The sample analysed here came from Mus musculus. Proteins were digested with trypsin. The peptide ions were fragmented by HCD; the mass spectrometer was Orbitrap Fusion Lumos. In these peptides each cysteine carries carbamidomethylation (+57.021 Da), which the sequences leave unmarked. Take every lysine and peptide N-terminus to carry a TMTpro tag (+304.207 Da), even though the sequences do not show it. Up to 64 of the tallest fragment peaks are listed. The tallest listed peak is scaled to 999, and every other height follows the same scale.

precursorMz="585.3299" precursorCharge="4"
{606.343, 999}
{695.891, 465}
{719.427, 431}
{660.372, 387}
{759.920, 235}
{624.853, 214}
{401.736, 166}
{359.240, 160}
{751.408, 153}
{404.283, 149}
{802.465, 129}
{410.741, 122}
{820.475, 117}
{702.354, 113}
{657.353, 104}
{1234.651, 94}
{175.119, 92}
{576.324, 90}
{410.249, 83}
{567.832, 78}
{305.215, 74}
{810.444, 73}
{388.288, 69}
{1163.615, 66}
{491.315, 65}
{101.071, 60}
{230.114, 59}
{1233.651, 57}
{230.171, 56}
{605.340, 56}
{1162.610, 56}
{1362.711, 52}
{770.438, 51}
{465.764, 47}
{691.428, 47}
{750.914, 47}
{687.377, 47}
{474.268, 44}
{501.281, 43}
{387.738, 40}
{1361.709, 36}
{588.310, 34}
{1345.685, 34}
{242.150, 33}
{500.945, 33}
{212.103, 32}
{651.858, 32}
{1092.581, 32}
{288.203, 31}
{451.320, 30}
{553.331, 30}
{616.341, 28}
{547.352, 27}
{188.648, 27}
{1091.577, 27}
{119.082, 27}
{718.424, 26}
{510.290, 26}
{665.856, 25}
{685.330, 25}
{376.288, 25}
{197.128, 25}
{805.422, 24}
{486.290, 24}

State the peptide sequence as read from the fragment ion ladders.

The precursor is at m/z 585.3299, its charge is 4+, and its neutral mass is 2337.290 Da.

Stepping through the y ions from the C-terminus, beginning from water plus a proton (19.018):
y1 175.119: +156.101 = R
y2 288.203: +113.084 = L/I
y3 359.240: +71.037 = A
y4 474.268: +115.028 = D
y5 588.310: +114.042 = N
y6 702.354: +114.044 = N
The whole peptide (MH+) lies 1635.94 above the last y ion, matching an open gap

b-ion series, N-terminus onward, starting at 1.007 (a proton):
b1 404.283: +403.276 = V with the terminal +304.21
b2 491.315: +87.032 = S
b3 606.343: +115.028 = D
b4 719.427: +113.084 = L/I
b5 820.475: +101.048 = T

Joining the ladders at b 820.475 and y 702.354: 816.48 = an open gap

Result: VSDLT[816.48]NNDALR, incomplete where a mass is shown. Each L may be isoleucine.

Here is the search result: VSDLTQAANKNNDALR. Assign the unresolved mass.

- QAANK(tmtpro): calculated 816.478, observed 816.48
Peptide mass: 2337.290 Da (calculated).

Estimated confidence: confident, 99%
Peak identities: 175.119: y1 +R | 288.203: y2 +L | 359.240: y3 +A | 474.268: y4 +D | 588.310: y5 +N | 702.354: y6 +N | 567.832: y7^2 +K | 624.853: y8^2 +N | 660.372: y9^2 +A | 695.891: y10^2 +A | 759.920: y11^2 +Q | 810.444: y12^2 +T | 404.283: b1 +V | 491.315: b2 +S | 606.343: b3 +D | 719.427: b4 +L | 820.475: b5 +T | 685.330: y6-17 | 616.341: y8-17^2 | 651.858: y9-17^2 | 687.377: y10-17^2 | 750.914: y11-18^2 | 751.408: y11-17^2 | 802.465: b5-18 | 376.288: a1 | 691.428: a4 | 212.103: int TQ-18 | 230.114: int TQ | 547.352: int NK | 101.071: Imm-Q | 305.215: tag ion